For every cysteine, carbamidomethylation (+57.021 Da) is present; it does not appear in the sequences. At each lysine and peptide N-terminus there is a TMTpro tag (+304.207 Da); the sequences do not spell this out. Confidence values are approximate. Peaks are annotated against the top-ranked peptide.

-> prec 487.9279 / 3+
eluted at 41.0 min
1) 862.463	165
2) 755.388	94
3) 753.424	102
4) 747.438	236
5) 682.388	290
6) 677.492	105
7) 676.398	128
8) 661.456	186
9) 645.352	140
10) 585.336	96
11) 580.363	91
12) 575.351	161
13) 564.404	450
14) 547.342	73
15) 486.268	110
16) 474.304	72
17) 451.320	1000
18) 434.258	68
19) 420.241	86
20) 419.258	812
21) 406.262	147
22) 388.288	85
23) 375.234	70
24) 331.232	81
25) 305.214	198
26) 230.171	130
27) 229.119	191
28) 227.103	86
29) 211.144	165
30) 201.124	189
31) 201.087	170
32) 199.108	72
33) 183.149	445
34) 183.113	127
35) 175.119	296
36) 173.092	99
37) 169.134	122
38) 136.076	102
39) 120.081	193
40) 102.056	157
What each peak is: 419.258 b1 | 175.119 y1 | 682.388 y6-CH4SO | 305.214 intact tag | 102.056 imm. E | 645.352 b3 | 486.268 y4-CH4SO | 753.424 y7-CH4SO | 585.336 y5-CH4SO
Assignment: NPEAPVM(+15.99)LDR (confidence 90%)
Mods: oxidation on M7; Error: +0.0 ppm; Explained intensity: 29%; Bonds covered: 3 of 9

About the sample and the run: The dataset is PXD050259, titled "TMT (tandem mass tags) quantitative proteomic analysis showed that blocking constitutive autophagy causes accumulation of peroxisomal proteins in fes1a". The sample derives from Arabidopsis thaliana. The sample: material: seedlings; medium: MS solid medium. The proteins underwent trypsin digestion. Fragmentation: HCD; instrument: Q Exactive HF.